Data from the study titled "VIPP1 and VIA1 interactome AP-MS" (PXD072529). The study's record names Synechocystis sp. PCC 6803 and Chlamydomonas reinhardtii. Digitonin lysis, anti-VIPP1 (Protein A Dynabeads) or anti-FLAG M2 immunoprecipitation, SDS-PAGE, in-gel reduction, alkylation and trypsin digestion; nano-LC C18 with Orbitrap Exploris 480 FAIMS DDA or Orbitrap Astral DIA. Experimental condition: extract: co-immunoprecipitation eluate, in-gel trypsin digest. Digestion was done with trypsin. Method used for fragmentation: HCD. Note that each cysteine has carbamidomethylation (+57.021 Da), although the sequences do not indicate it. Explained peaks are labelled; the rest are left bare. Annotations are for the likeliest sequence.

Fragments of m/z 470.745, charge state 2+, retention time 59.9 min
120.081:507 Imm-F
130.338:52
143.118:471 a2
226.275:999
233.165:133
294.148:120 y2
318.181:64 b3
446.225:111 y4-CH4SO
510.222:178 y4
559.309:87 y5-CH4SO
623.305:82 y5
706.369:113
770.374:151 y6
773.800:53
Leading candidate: GIFLTDM[+15.9949]K
Reliability: 99%
Could also be: n/a
Chemical formula: C42H69N9O13S
Theoretical neutral mass: 939.4736 Da
Bond coverage: 4 of 7
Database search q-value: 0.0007
Source protein: DNA-directed RNA polymerase subunit beta'' (rpoC2, Q7PCJ6)
Location: 328-335
Taxon: Chlamydomonas reinhardtii
Order not shown by the fragments: G1-I2, T5-D6, M7-K8